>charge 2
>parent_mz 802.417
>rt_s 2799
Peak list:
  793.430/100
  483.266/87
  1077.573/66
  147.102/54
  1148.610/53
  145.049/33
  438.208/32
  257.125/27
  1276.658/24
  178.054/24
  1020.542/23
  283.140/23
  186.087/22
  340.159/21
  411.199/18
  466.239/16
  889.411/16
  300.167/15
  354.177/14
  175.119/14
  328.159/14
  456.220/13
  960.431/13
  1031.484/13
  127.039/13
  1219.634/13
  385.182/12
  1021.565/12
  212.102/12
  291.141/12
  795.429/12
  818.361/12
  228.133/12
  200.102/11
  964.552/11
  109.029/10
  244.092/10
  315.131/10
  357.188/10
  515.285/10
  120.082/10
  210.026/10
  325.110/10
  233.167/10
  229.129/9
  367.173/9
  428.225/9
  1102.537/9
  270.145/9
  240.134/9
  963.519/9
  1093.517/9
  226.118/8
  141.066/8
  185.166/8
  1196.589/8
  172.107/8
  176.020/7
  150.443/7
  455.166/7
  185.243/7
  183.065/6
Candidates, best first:
- GGAAAGAAGGGLPAAAPPGGR - 99%
Modifications: none
Formula: C67H110N24O22
Intensity explained: 56%
Cleavages seen: 11 of 20
Protein match: Dynein heavy chain (CHLRE_01g021950v5, A0A2K3E6A9)
Taxon: Chlamydomonas reinhardtii
Neutral mass: 1602.819 Da
Order not shown by the fragments: G1-A3, G11-L12, P13-A16, P17-G20
Peak labels: y1 (175.119); b3 (186.087); int(GAA) (200.102); int(PGG) (212.102); int(GGL) (228.133); a4 (229.129); int(PAA) (240.134); b4 (257.125); a5 (300.167); b5 (328.159); a6 (357.188); b6-H2O (367.173); b6 (385.182); a7 (428.225); b7-H2O (438.208); b7 (456.220); y5-NH3 (466.239); y5 (483.266); y9 (793.430); y11 (963.519); y12 (1020.542); y13 (1077.573); y14 (1148.610); y15 (1219.634); y16 (1276.658)

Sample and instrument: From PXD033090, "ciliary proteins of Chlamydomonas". Organism: Chlamydomonas reinhardtii. Conditions of this sample: strain: 21gr (CC-1690, mt+); genotype: wild type; material: cilia. Proteolytic enzyme: trypsin. Fragment spectra were generated by HCD and measured on Q Exactive HF.